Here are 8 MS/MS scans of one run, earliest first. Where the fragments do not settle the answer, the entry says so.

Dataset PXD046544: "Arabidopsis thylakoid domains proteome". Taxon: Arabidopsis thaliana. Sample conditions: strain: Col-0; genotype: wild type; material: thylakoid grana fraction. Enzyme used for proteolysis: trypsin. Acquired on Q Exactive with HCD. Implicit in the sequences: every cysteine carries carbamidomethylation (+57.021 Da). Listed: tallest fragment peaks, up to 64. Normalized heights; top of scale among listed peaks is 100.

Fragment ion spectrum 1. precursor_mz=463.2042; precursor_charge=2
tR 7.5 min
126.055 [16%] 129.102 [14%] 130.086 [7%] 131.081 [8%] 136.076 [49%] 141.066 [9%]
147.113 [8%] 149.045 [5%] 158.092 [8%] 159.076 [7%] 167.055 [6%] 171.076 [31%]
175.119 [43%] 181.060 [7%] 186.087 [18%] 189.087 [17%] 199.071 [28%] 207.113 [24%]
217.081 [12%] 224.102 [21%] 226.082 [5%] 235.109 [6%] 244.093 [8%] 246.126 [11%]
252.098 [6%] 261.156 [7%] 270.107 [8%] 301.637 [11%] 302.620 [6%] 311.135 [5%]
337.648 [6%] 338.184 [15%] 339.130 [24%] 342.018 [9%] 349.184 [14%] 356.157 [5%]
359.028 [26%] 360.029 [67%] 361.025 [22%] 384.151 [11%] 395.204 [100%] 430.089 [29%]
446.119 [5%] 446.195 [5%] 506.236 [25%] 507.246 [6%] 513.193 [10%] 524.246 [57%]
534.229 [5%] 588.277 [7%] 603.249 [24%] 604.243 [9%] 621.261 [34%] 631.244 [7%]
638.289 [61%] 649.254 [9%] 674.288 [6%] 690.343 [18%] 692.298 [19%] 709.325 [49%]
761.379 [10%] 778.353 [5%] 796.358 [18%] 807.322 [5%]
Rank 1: ESANEGYR
Match confidence: 99%
Close rivals: nothing close
Taxon: Arabidopsis thaliana | Measured neutral mass: 924.394 Da
Fragment annotation:
126.055 [16%][unassigned] 129.102 [14%][unassigned] 130.086 [7%][unassigned] 131.081 [8%][internal-SA-CO] 136.076 [49%][immonium Y] 141.066 [9%][internal-SA-H2O]
147.113 [8%][unassigned] 149.045 [5%][unassigned] 158.092 [8%][y1-NH3] 159.076 [7%][internal-SA] 167.055 [6%][unassigned] 171.076 [31%][unassigned]
175.119 [43%][y1] 181.060 [7%][unassigned] 186.087 [18%][internal-AN] 189.087 [17%][a2] 199.071 [28%][b2-H2O] 207.113 [24%][unassigned]
217.081 [12%][b2] 224.102 [21%][unassigned] 226.082 [5%][internal-NE-H2O] 235.109 [6%][unassigned] 244.093 [8%][internal-NE] 246.126 [11%][unassigned]
252.098 [6%][unassigned] 261.156 [7%][unassigned] 270.107 [8%][b3-H2O] 301.637 [11%][unassigned] 302.620 [6%][unassigned] 311.135 [5%][y5-NH3²⁺]
337.648 [6%][unassigned] 338.184 [15%][y2] 339.130 [24%][unassigned] 342.018 [9%][unassigned] 349.184 [14%][unassigned] 356.157 [5%][unassigned]
359.028 [26%][unassigned] 360.029 [67%][unassigned] 361.025 [22%][unassigned] 384.151 [11%][b4-H2O] 395.204 [100%][y3] 430.089 [29%][unassigned]
446.119 [5%][unassigned] 446.195 [5%][unassigned] 506.236 [25%][y4-H2O] 507.246 [6%][unassigned] 513.193 [10%][b5-H2O] 524.246 [57%][y4]
534.229 [5%][unassigned] 588.277 [7%][unassigned] 603.249 [24%][unassigned] 604.243 [9%][unassigned] 621.261 [34%][y5-NH3] 631.244 [7%][unassigned]
638.289 [61%][y5] 649.254 [9%][unassigned] 674.288 [6%][unassigned] 690.343 [18%][unassigned] 692.298 [19%][y6-NH3] 709.325 [49%][y6]
761.379 [10%][unassigned] 778.353 [5%][y7-H2O] 796.358 [18%][y7] 807.322 [5%][unassigned]

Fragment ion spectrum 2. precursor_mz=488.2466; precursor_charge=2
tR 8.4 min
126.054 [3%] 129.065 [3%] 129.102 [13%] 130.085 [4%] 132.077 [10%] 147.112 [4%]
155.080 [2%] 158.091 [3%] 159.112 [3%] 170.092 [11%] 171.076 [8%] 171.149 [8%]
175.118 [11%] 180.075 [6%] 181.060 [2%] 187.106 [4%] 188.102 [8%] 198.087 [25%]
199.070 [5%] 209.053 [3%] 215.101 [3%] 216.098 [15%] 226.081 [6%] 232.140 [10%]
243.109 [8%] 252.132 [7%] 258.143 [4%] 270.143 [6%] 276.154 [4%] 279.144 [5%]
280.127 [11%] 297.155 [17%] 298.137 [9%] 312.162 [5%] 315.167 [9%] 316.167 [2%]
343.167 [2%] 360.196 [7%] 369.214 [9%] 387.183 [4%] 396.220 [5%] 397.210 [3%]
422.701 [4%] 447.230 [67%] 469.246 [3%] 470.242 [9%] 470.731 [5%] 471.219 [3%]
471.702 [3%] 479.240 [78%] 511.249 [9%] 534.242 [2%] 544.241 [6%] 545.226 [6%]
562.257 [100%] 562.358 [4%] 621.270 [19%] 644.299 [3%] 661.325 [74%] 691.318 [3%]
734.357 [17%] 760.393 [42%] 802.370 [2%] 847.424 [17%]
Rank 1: QSP(ox)SEQRK
Match confidence: 65%
Close rivals: something unlisted (confidence 35%)
Measured neutral mass: 974.479 Da
Fragment annotation:
126.054 [3%][unassigned] 129.065 [3%][unassigned] 129.102 [13%][y1-H2O] 130.085 [4%][y1-NH3] 132.077 [10%][unassigned] 147.112 [4%][y1]
155.080 [2%][unassigned] 158.091 [3%][unassigned] 159.112 [3%][unassigned] 170.092 [11%][unassigned] 171.076 [8%][unassigned] 171.149 [8%][unassigned]
175.118 [11%][unassigned] 180.075 [6%][unassigned] 181.060 [2%][unassigned] 187.106 [4%][unassigned] 188.102 [8%][a2] 198.087 [25%][b2-H2O]
199.070 [5%][b2-NH3] 209.053 [3%][unassigned] 215.101 [3%][unassigned] 216.098 [15%][b2] 226.081 [6%][unassigned] 232.140 [10%][unassigned]
243.109 [8%][unassigned] 252.132 [7%][unassigned] 258.143 [4%][unassigned] 270.143 [6%][unassigned] 276.154 [4%][unassigned] 279.144 [5%][unassigned]
280.127 [11%][unassigned] 297.155 [17%][unassigned] 298.137 [9%][unassigned] 312.162 [5%][unassigned] 315.167 [9%][y5-H2O²⁺] 316.167 [2%][unassigned]
343.167 [2%][unassigned] 360.196 [7%][unassigned] 369.214 [9%][unassigned] 387.183 [4%][unassigned] 396.220 [5%][unassigned] 397.210 [3%][unassigned]
422.701 [4%][unassigned] 447.230 [67%][unassigned] 469.246 [3%][unassigned] 470.242 [9%][unassigned] 470.731 [5%][unassigned] 471.219 [3%][unassigned]
471.702 [3%][unassigned] 479.240 [78%][prec-H2O²⁺] 511.249 [9%][unassigned] 534.242 [2%][unassigned] 544.241 [6%][unassigned] 545.226 [6%][unassigned]
562.257 [100%][unassigned] 562.358 [4%][unassigned] 621.270 [19%][unassigned] 644.299 [3%][unassigned] 661.325 [74%][unassigned] 691.318 [3%][unassigned]
734.357 [17%][unassigned] 760.393 [42%][y6] 802.370 [2%][unassigned] 847.424 [17%][y7]

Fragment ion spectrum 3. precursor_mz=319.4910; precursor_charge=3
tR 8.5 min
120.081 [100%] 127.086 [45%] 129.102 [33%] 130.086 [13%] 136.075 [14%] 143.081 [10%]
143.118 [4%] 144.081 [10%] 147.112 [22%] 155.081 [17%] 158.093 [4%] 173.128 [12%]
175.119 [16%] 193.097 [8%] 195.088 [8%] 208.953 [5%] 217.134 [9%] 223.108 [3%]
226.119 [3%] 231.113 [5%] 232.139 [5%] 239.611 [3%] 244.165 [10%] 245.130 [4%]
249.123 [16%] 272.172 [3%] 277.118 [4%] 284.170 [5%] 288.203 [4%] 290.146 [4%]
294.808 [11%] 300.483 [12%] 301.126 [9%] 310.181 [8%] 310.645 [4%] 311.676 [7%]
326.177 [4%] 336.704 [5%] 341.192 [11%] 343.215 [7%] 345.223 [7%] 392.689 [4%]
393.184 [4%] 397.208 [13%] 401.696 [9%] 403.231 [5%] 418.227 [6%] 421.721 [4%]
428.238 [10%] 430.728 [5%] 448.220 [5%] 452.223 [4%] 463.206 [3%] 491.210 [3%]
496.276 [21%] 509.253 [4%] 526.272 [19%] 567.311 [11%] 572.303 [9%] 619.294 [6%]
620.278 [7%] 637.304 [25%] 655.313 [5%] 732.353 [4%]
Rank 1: GPFT(fo)GQGHK
Match confidence: 90%
Close rivals: nothing close
Measured neutral mass: 955.451 Da
Fragment annotation:
120.081 [100%][immonium F] 127.086 [45%][a2] 129.102 [33%][y1-H2O] 130.086 [13%][y1-NH3] 136.075 [14%][unassigned] 143.081 [10%][unassigned]
143.118 [4%][unassigned] 144.081 [10%][unassigned] 147.112 [22%][y1] 155.081 [17%][b2] 158.093 [4%][unassigned] 173.128 [12%][unassigned]
175.119 [16%][unassigned] 193.097 [8%][unassigned] 195.088 [8%][internal-GH] 208.953 [5%][unassigned] 217.134 [9%][internal-PF-CO] 223.108 [3%][unassigned]
226.119 [3%][unassigned] 231.113 [5%][unassigned] 232.139 [5%][unassigned] 239.611 [3%][unassigned] 244.165 [10%][unassigned] 245.130 [4%][internal-PF]
249.123 [16%][internal-FT(fo)-CO] 272.172 [3%][unassigned] 277.118 [4%][internal-FT(fo)] 284.170 [5%][y2] 288.203 [4%][unassigned] 290.146 [4%][unassigned]
294.808 [11%][unassigned] 300.483 [12%][y8³⁺] 301.126 [9%][unassigned] 310.181 [8%][unassigned] 310.645 [4%][unassigned] 311.676 [7%][unassigned]
326.177 [4%][unassigned] 336.704 [5%][unassigned] 341.192 [11%][y3] 343.215 [7%][unassigned] 345.223 [7%][unassigned] 392.689 [4%][y7-H2O²⁺]
393.184 [4%][y7-NH3²⁺] 397.208 [13%][unassigned] 401.696 [9%][y7²⁺] 403.231 [5%][unassigned] 418.227 [6%][unassigned] 421.721 [4%][unassigned]
428.238 [10%][unassigned] 430.728 [5%][unassigned] 448.220 [5%][unassigned] 452.223 [4%][y4-NH3] 463.206 [3%][unassigned] 491.210 [3%][unassigned]
496.276 [21%][unassigned] 509.253 [4%][unassigned] 526.272 [19%][y5] 567.311 [11%][unassigned] 572.303 [9%][unassigned] 619.294 [6%][unassigned]
620.278 [7%][unassigned] 637.304 [25%][y6-H2O] 655.313 [5%][y6] 732.353 [4%][unassigned]

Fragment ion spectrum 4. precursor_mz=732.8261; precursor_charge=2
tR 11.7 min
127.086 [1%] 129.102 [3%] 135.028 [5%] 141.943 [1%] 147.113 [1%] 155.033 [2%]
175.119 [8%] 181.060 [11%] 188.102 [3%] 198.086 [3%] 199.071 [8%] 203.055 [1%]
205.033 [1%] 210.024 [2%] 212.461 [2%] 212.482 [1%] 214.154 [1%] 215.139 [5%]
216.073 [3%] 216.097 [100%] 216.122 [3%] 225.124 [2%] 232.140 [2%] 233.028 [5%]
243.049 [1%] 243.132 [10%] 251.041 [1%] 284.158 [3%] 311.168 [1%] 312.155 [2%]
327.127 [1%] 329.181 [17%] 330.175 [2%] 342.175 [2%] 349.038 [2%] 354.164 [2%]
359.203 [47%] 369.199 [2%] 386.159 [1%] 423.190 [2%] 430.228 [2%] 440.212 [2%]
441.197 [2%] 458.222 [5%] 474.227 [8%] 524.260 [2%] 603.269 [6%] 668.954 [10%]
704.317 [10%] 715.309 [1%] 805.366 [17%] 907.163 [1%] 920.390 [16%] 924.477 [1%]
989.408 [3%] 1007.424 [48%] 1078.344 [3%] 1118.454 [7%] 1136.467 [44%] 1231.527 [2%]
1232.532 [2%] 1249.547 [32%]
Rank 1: SQIESDTTEDPSR
Match confidence: 99%
Close rivals: nothing close
Measured neutral mass: 1463.638 Da
Fragment annotation:
127.086 [1%][unassigned] 129.102 [3%][unassigned] 135.028 [5%][unassigned] 141.943 [1%][unassigned] 147.113 [1%][unassigned] 155.033 [2%][unassigned]
175.119 [8%][y1] 181.060 [11%][unassigned] 188.102 [3%][a2] 198.086 [3%][b2-H2O] 199.071 [8%][b2-NH3] 203.055 [1%][unassigned]
205.033 [1%][unassigned] 210.024 [2%][unassigned] 212.461 [2%][unassigned] 212.482 [1%][unassigned] 214.154 [1%][unassigned] 215.139 [5%][internal-IE-CO]
216.073 [3%][unassigned] 216.097 [100%][b2] 216.122 [3%][unassigned] 225.124 [2%][internal-IE-H2O] 232.140 [2%][unassigned] 233.028 [5%][unassigned]
243.049 [1%][unassigned] 243.132 [10%][internal-IE] 251.041 [1%][unassigned] 284.158 [3%][unassigned] 311.168 [1%][b3-H2O] 312.155 [2%][b3-NH3]
327.127 [1%][unassigned] 329.181 [17%][b3] 330.175 [2%][unassigned] 342.175 [2%][y3-NH3] 349.038 [2%][unassigned] 354.164 [2%][unassigned]
359.203 [47%][y3] 369.199 [2%][unassigned] 386.159 [1%][unassigned] 423.190 [2%][unassigned] 430.228 [2%][a4] 440.212 [2%][b4-H2O]
441.197 [2%][b4-NH3] 458.222 [5%][b4] 474.227 [8%][y4] 524.260 [2%][unassigned] 603.269 [6%][y5] 668.954 [10%][unassigned]
704.317 [10%][y6] 715.309 [1%][unassigned] 805.366 [17%][y7] 907.163 [1%][unassigned] 920.390 [16%][y8] 924.477 [1%][unassigned]
989.408 [3%][y9-H2O] 1007.424 [48%][y9] 1078.344 [3%][unassigned] 1118.454 [7%][y10-H2O] 1136.467 [44%][y10] 1231.527 [2%][unassigned]
1232.532 [2%][y11-NH3] 1249.547 [32%][y11]

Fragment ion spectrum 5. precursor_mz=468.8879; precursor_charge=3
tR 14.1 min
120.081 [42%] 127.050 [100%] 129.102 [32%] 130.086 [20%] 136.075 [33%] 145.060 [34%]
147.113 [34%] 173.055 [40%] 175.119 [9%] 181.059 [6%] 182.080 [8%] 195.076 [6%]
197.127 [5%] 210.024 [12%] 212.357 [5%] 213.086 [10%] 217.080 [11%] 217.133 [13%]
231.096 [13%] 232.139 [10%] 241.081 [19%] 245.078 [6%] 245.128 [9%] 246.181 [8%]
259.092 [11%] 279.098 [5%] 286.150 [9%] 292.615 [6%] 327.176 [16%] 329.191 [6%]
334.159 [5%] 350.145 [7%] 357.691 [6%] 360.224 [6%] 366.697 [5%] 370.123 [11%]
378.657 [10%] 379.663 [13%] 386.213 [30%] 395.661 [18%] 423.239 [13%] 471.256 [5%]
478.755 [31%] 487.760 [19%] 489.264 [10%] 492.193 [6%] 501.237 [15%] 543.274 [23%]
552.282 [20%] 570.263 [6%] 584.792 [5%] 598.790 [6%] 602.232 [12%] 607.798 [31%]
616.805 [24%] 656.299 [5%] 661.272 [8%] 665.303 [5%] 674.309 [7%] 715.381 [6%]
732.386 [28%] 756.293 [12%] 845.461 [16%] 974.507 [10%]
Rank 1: GDEEELS(fo)KENVK
Match confidence: 90%
Close rivals: nothing close
Measured neutral mass: 1403.642 Da
Fragment annotation:
120.081 [42%][unassigned] 127.050 [100%][unassigned] 129.102 [32%][y1-H2O] 130.086 [20%][y1-NH3] 136.075 [33%][unassigned] 145.060 [34%][a2]
147.113 [34%][y1] 173.055 [40%][b2] 175.119 [9%][unassigned] 181.059 [6%][unassigned] 182.080 [8%][unassigned] 195.076 [6%][unassigned]
197.127 [5%][unassigned] 210.024 [12%][unassigned] 212.357 [5%][unassigned] 213.086 [10%][unassigned] 217.080 [11%][internal-DE-CO] 217.133 [13%][unassigned]
231.096 [13%][internal-EE-CO] 232.139 [10%][unassigned] 241.081 [19%][internal-EE-H2O] 245.078 [6%][internal-DE] 245.128 [9%][unassigned] 246.181 [8%][y2]
259.092 [11%][internal-EE] 279.098 [5%][unassigned] 286.150 [9%][unassigned] 292.615 [6%][unassigned] 327.176 [16%][unassigned] 329.191 [6%][unassigned]
334.159 [5%][unassigned] 350.145 [7%][unassigned] 357.691 [6%][y6-H2O²⁺] 360.224 [6%][y3] 366.697 [5%][y6²⁺] 370.123 [11%][unassigned]
378.657 [10%][unassigned] 379.663 [13%][unassigned] 386.213 [30%][unassigned] 395.661 [18%][unassigned] 423.239 [13%][y7²⁺] 471.256 [5%][y4-H2O]
478.755 [31%][y8-H2O²⁺] 487.760 [19%][y8²⁺] 489.264 [10%][y4] 492.193 [6%][unassigned] 501.237 [15%][unassigned] 543.274 [23%][y9-H2O²⁺]
552.282 [20%][y9²⁺] 570.263 [6%][unassigned] 584.792 [5%][unassigned] 598.790 [6%][unassigned] 602.232 [12%][unassigned] 607.798 [31%][y10-H2O²⁺]
616.805 [24%][y10²⁺] 656.299 [5%][unassigned] 661.272 [8%][unassigned] 665.303 [5%][unassigned] 674.309 [7%][y11²⁺] 715.381 [6%][unassigned]
732.386 [28%][y6] 756.293 [12%][unassigned] 845.461 [16%][unassigned] 974.507 [10%][y8]

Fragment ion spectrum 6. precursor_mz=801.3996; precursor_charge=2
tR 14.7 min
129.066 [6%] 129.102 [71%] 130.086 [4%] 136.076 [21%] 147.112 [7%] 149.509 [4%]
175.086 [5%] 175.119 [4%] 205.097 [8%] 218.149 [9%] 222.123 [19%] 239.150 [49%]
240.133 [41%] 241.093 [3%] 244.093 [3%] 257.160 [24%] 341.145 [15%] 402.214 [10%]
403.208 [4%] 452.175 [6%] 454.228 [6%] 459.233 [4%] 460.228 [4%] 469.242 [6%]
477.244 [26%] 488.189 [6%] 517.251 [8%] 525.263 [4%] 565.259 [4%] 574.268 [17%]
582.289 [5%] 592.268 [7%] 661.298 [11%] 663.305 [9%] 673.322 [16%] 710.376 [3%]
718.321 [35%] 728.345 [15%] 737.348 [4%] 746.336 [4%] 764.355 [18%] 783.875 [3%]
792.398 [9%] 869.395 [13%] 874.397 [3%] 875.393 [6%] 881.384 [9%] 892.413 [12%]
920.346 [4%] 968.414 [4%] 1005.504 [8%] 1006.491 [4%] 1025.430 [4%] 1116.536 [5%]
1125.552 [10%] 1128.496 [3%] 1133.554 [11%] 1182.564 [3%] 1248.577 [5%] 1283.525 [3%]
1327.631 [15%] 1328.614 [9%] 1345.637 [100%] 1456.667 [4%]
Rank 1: KQPDQLQTADGW(ox)AK
Match confidence: 90%
Close rivals: nothing close
Measured neutral mass: 1600.785 Da
Fragment annotation:
129.066 [6%][unassigned] 129.102 [71%][y1-H2O] 130.086 [4%][y1-NH3] 136.076 [21%][unassigned] 147.112 [7%][y1] 149.509 [4%][unassigned]
175.086 [5%][unassigned] 175.119 [4%][unassigned] 205.097 [8%][unassigned] 218.149 [9%][y2] 222.123 [19%][unassigned] 239.150 [49%][b2-H2O]
240.133 [41%][b2-NH3] 241.093 [3%][unassigned] 244.093 [3%][internal-DQ] 257.160 [24%][b2] 341.145 [15%][internal-QPD] 402.214 [10%][y3-H2O]
403.208 [4%][unassigned] 452.175 [6%][unassigned] 454.228 [6%][internal-PDQL] 459.233 [4%][y4-H2O] 460.228 [4%][unassigned] 469.242 [6%][b4]
477.244 [26%][y4] 488.189 [6%][unassigned] 517.251 [8%][unassigned] 525.263 [4%][unassigned] 565.259 [4%][unassigned] 574.268 [17%][y5-H2O]
582.289 [5%][internal-PDQLQ] 592.268 [7%][y5] 661.298 [11%][unassigned] 663.305 [9%][y6] 673.322 [16%][y12²⁺] 710.376 [3%][b6]
718.321 [35%][unassigned] 728.345 [15%][b13²⁺] 737.348 [4%][y13²⁺] 746.336 [4%][y7-H2O] 764.355 [18%][y7] 783.875 [3%][unassigned]
792.398 [9%][prec-H2O²⁺] 869.395 [13%][unassigned] 874.397 [3%][y8-H2O] 875.393 [6%][y8-NH3] 881.384 [9%][unassigned] 892.413 [12%][y8]
920.346 [4%][unassigned] 968.414 [4%][unassigned] 1005.504 [8%][y9] 1006.491 [4%][unassigned] 1025.430 [4%][unassigned] 1116.536 [5%][y10-NH3]
1125.552 [10%][b10] 1128.496 [3%][unassigned] 1133.554 [11%][y10] 1182.564 [3%][b11] 1248.577 [5%][y11] 1283.525 [3%][unassigned]
1327.631 [15%][y12-H2O] 1328.614 [9%][y12-NH3] 1345.637 [100%][y12] 1456.667 [4%][y13-NH3]

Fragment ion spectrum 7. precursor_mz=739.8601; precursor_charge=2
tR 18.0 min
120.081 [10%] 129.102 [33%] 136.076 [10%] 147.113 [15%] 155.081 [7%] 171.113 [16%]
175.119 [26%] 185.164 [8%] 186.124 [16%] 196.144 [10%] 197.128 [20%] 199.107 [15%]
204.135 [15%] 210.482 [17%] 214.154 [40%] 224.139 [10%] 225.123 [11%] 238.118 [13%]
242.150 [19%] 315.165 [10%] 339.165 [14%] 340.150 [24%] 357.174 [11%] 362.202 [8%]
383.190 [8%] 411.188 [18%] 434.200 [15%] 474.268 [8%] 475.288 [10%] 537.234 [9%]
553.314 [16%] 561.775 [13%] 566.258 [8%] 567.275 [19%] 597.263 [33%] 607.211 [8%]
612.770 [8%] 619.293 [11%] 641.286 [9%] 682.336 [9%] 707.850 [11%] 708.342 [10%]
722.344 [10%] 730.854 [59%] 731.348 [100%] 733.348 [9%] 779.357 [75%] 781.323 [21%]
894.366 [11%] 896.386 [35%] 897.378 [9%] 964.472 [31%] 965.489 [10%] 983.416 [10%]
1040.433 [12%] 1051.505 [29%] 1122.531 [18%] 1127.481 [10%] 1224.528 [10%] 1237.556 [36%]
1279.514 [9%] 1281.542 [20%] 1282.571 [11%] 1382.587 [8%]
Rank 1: QLDASGKPDSFT(fo)GK
Match confidence: 60%
Close rivals: QLDASGKPDS(fo)FTGK (confidence 30%)
Same sequence; the site is what is uncertain.
Taxon: Arabidopsis thaliana | Measured neutral mass: 1477.706 Da
Fragment annotation (best match):
120.081 [10%][immonium F] 129.102 [33%][y1-H2O] 136.076 [10%][unassigned] 147.113 [15%][y1] 155.081 [7%][unassigned] 171.113 [16%][unassigned]
175.119 [26%][unassigned] 185.164 [8%][unassigned] 186.124 [16%][y2-H2O] 196.144 [10%][unassigned] 197.128 [20%][unassigned] 199.107 [15%][unassigned]
204.135 [15%][y2] 210.482 [17%][unassigned] 214.154 [40%][a2] 224.139 [10%][b2-H2O] 225.123 [11%][b2-NH3] 238.118 [13%][unassigned]
242.150 [19%][b2] 315.165 [10%][y3-H2O] 339.165 [14%][b3-H2O] 340.150 [24%][b3-NH3] 357.174 [11%][b3] 362.202 [8%][unassigned]
383.190 [8%][unassigned] 411.188 [18%][b4-NH3] 434.200 [15%][unassigned] 474.268 [8%][unassigned] 475.288 [10%][unassigned] 537.234 [9%][unassigned]
553.314 [16%][unassigned] 561.775 [13%][y11²⁺] 566.258 [8%][unassigned] 567.275 [19%][y5] 597.263 [33%][unassigned] 607.211 [8%][unassigned]
612.770 [8%][unassigned] 619.293 [11%][y12²⁺] 641.286 [9%][unassigned] 682.336 [9%][unassigned] 707.850 [11%][unassigned] 708.342 [10%][unassigned]
722.344 [10%][unassigned] 730.854 [59%][prec-H2O²⁺] 731.348 [100%][prec-NH3²⁺] 733.348 [9%][unassigned] 779.357 [75%][y7] 781.323 [21%][unassigned]
894.366 [11%][unassigned] 896.386 [35%][unassigned] 897.378 [9%][unassigned] 964.472 [31%][y9] 965.489 [10%][unassigned] 983.416 [10%][unassigned]
1040.433 [12%][unassigned] 1051.505 [29%][y10] 1122.531 [18%][y11] 1127.481 [10%][unassigned] 1224.528 [10%][unassigned] 1237.556 [36%][y12]
1279.514 [9%][unassigned] 1281.542 [20%][unassigned] 1282.571 [11%][unassigned] 1382.587 [8%][unassigned]

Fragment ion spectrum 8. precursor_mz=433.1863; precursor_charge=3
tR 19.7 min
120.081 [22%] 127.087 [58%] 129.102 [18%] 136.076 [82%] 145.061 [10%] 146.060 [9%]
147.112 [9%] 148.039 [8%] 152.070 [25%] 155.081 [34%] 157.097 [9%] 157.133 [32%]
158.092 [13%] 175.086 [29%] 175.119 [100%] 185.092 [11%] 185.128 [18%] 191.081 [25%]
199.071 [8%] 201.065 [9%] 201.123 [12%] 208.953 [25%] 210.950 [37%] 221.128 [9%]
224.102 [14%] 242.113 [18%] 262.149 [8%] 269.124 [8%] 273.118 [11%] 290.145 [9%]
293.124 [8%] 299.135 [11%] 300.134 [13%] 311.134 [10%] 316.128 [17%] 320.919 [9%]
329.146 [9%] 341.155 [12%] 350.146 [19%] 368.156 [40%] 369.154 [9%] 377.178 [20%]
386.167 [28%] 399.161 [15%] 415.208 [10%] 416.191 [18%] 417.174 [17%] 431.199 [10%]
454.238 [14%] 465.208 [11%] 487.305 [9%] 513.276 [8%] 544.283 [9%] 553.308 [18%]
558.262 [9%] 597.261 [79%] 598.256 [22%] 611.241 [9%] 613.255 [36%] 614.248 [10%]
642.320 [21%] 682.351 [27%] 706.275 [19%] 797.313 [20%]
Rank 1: GPSGSPW(diox)YGSDR
Match confidence: 90%
Close rivals: nothing close
Measured neutral mass: 1296.537 Da
Fragment annotation:
120.081 [22%][unassigned] 127.087 [58%][a2] 129.102 [18%][unassigned] 136.076 [82%][immonium Y] 145.061 [10%][internal-SG] 146.060 [9%][unassigned]
147.112 [9%][unassigned] 148.039 [8%][unassigned] 152.070 [25%][unassigned] 155.081 [34%][b2] 157.097 [9%][internal-PS-CO] 157.133 [32%][unassigned]
158.092 [13%][y1-NH3] 175.086 [29%][unassigned] 175.119 [100%][y1] 185.092 [11%][internal-PS] 185.128 [18%][unassigned] 191.081 [25%][unassigned]
199.071 [8%][unassigned] 201.065 [9%][unassigned] 201.123 [12%][unassigned] 208.953 [25%][unassigned] 210.950 [37%][unassigned] 221.128 [9%][unassigned]
224.102 [14%][b3-H2O] 242.113 [18%][b3] 262.149 [8%][unassigned] 269.124 [8%][unassigned] 273.118 [11%][y2-NH3] 290.145 [9%][y2]
293.124 [8%][unassigned] 299.135 [11%][b4] 300.134 [13%][unassigned] 311.134 [10%][unassigned] 316.128 [17%][internal-PW(diox)] 320.919 [9%][unassigned]
329.146 [9%][internal-PSGS] 341.155 [12%][unassigned] 350.146 [19%][unassigned] 368.156 [40%][b5-H2O] 369.154 [9%][unassigned] 377.178 [20%][y3]
386.167 [28%][b5] 399.161 [15%][y6-H2O²⁺] 415.208 [10%][unassigned] 416.191 [18%][y4-H2O] 417.174 [17%][y4-NH3] 431.199 [10%][unassigned]
454.238 [14%][unassigned] 465.208 [11%][b6-H2O] 487.305 [9%][unassigned] 513.276 [8%][unassigned] 544.283 [9%][unassigned] 553.308 [18%][unassigned]
558.262 [9%][unassigned] 597.261 [79%][y5] 598.256 [22%][unassigned] 611.241 [9%][unassigned] 613.255 [36%][unassigned] 614.248 [10%][unassigned]
642.320 [21%][unassigned] 682.351 [27%][unassigned] 706.275 [19%][unassigned] 797.313 [20%][y6-H2O]